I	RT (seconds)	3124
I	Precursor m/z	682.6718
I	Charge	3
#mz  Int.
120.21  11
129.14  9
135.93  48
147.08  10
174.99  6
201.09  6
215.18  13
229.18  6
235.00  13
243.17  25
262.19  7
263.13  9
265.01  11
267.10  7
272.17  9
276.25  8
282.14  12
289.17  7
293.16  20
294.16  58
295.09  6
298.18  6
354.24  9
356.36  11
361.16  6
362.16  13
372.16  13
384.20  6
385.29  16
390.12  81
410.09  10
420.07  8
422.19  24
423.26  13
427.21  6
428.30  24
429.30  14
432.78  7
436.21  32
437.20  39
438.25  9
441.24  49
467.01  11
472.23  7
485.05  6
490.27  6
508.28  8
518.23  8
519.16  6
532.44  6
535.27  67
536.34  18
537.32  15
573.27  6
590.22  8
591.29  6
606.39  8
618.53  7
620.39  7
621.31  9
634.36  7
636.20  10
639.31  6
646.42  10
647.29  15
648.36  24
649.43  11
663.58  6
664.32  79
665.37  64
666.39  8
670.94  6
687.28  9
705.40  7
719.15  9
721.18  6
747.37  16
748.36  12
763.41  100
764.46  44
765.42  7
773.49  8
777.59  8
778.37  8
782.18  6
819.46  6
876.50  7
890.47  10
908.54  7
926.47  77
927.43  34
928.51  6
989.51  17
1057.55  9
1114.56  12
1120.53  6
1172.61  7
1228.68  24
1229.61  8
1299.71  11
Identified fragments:
| m/z | ion |
|---|---|
| 174.99 | y1 |
| 289.17 | y2 |
| 436.21 | y3 |
| 664.32 | y5 |
| 763.41 | y6 |
| 926.47 | y7 |
| 1057.55 | y8 |
| 1114.56 | y9 |
| 1228.68 | y11 |
| 1299.71 | y12 |
| 293.16 | b2 |
| 422.19 | b3 |
| 648.36 | b5 |
| 747.37 | b6 |
| 467.01 | b9^2 |
| 989.51 | b10 |
| 1120.53 | b11 |
| 272.17 | y2-NH3 |
| 646.42 | y5-H2O |
| 647.29 | y5-NH3 |
| 908.54 | y7-H2O |
| 535.27 | y4 or b4 |
| 120.21 | immonium F |
| 649.43 | b5 M+1 |
| 764.46 | y6 M+1 |
| 927.43 | y7 M+1 |
| 1229.61 | y11 M+1 |
Sequence: YEELLVAGGGMYVEVFNR 0.99
Modified residues: none
Calculated mass: 2044.9928 Da
Precursor mass error: +0.4 ppm
Residues whose order the peaks leave open: Y1-E2, E14-V15

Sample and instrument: This sample is of Arabidopsis thaliana origin. Sample details: treatment: CLE45 peptide; material: roots; dose: 20 nM; time: 3 h treatment; extract: anti-GFP immunoprecipitate, gel lane 15-250 kDa. The protease here was trypsin. MS instrument: Orbitrap Fusion. Fragment tolerance: 0.5 m/z.